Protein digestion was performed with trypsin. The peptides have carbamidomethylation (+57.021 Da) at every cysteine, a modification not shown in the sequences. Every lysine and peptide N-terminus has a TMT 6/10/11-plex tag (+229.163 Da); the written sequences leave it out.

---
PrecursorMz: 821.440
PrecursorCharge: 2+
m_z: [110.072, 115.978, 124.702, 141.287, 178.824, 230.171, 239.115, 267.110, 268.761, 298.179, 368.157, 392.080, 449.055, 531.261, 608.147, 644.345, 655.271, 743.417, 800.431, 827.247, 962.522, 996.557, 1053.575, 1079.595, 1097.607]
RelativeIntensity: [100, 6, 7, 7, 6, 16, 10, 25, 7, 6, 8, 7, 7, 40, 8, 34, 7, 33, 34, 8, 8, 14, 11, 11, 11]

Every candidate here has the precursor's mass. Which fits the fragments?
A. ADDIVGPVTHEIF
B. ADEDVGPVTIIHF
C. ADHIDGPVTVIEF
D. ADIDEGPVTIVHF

A (ADDIVGPVTHEIF).

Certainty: near certain, 99%
Matched peaks: Imm-H (110.072), b(3) (531.261), b(6) (800.431), b(4) (644.345), b(5) (743.417), internal HE (267.110), whole tag (230.171), b(8) (996.557), b(9) (1097.607), b(9)-H2O (1079.595), internal TH (239.115), internal THE (368.157), internal PVT (298.179)